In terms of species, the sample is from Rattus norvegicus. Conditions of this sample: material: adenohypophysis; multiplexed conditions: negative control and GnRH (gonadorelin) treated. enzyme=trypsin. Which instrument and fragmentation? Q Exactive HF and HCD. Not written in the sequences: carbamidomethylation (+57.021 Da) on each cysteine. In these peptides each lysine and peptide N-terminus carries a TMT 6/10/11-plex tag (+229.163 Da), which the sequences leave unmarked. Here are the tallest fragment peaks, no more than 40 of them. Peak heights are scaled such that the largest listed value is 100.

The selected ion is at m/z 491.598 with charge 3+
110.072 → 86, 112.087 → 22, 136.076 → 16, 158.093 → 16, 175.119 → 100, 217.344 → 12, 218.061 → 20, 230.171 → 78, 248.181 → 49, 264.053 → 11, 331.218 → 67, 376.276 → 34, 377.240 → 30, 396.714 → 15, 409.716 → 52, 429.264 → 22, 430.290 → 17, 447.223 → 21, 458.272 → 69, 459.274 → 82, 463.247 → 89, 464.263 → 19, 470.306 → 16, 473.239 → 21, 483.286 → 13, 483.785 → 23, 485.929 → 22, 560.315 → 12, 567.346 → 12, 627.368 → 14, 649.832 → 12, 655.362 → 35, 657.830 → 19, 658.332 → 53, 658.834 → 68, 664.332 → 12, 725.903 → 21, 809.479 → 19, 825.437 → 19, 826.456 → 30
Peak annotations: no ion series assigned
Call: no reliable match
Precursor neutral mass: 1471.772 Da